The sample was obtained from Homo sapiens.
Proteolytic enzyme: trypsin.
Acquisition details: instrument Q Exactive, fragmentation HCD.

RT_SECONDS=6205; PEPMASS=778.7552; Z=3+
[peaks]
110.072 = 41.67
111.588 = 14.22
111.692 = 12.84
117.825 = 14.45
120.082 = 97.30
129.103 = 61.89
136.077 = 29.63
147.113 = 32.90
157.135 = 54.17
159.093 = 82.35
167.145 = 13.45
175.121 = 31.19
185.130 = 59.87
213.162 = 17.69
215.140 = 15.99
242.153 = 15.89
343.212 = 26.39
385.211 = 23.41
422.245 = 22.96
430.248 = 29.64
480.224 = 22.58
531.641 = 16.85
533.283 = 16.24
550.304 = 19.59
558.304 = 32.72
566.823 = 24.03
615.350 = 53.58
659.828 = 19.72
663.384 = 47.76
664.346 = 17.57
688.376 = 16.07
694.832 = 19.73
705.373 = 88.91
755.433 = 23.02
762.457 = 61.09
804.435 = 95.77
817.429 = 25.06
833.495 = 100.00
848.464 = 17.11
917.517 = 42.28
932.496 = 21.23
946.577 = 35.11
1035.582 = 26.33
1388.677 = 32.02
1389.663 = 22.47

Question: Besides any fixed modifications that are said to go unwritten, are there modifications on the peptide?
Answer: No, there is none to report.

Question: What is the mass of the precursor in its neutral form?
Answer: Computed: 2333.244 Da. Method: (m/z − 1.00728) × 3.

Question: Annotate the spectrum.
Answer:
  147.113 y1
  422.245 y3
  550.304 y4
  663.384 y5
  762.457 y6
  833.495 y7
  946.577 y8
  185.130 b2
  385.211 b4
  755.433 b7
  1388.677 b13
  694.832 b13^2
  129.103 y1-H2O
  533.283 y4-NH3
  157.135 a2
  242.153 int. GAL
  120.082 Imm-F

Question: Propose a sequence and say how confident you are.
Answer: AIEALKEFNEDGALAVLQQFK
Probability correct: 0.99

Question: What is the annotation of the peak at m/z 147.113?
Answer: The ion y1 gives the peak at m/z 147.113; it corresponds to the last residue (K), charge 1+.

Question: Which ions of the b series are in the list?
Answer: b2, b4, b7 and b13.

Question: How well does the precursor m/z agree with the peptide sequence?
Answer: The m/z should be 778.7495 in theory, so the error is +7.3 ppm.